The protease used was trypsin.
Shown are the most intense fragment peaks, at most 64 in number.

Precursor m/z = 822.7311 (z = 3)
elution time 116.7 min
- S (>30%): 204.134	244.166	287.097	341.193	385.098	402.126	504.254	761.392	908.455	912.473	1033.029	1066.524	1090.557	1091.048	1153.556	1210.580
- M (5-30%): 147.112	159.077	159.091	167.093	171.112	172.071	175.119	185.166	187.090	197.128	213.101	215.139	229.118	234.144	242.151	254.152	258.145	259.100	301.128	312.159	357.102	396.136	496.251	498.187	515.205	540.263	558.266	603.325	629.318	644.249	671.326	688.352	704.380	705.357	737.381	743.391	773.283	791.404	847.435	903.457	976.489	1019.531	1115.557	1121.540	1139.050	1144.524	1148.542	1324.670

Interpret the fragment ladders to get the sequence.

The precursor m/z of 822.7311 at charge 3+ translates to a neutral mass of 2465.171 Da.

Starting from water plus a proton (19.018), the y series reads from the C-terminus:
y1 147.112: +128.094 = K
y2 204.134: +57.022 = G
y3 341.193: +137.059 = H
y4 504.254: +163.061 = Y
y5 603.325: +99.071 = V
y6 704.380: +101.055 = T
y7 761.392: +57.012 = G
y8 908.455: +147.063 = F
y10 1066.524: +158.069 = perhaps A + S, or G + T (order unknown)
y11 1153.556: +87.032 = S
y12 1210.580: +57.024 = G
How far from the last y ion to MH+? 1255.60 = a gap, left open

Stepping through the b ions from the N-terminus, beginning from a proton (1.007):
b1 172.071: +171.064 = N with the terminal +57.02
b2 287.097: +115.026 = D
b3 402.126: +115.029 = D
b4 515.205: +113.079 = L/I
b5 644.249: +129.044 = E
b6 773.283: +129.034 = E

Given the precursor mass, the b ion at 773.283 and the y ion at 1210.580 break bonds that are 483.32 apart: a gap, left open

From these steps alone: (+57.02)-NDDLEE[483.32]GS[158.069]FGTVYHGK. Leu and Ile weigh the same, so both are written L.

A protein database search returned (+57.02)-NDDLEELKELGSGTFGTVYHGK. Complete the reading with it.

483.32 = LKEL (calculated 483.306)
158.069 = GT (calculated 158.069)
Calculated mass 2465.171 Da; observed 2465.171 Da.

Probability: 85%
Annotation: y1 = 147.112, internal-GT = 159.077, internal-LG = 171.112, b1 = 172.071, y2 = 204.134, internal-DL = 229.118, internal-KE = 258.145, a2 = 259.100, b2 = 287.097, internal-YH = 301.128, y3 = 341.193, b3-NH3 = 385.098, b3 = 402.126, y9-H2O²⁺ = 496.251, b4-NH3 = 498.187, y4 = 504.254, b4 = 515.205, y5 = 603.325, b5 = 644.249, y6 = 704.380, y7-H2O = 743.391, y7 = 761.392, b6 = 773.283, y16²⁺ = 847.435, y17-NH3²⁺ = 903.457, y8 = 908.455, y18²⁺ = 976.489, y19²⁺ = 1033.029, y10 = 1066.524, y20²⁺ = 1090.557, y21-H2O²⁺ = 1139.050, y11 = 1153.556, y12 = 1210.580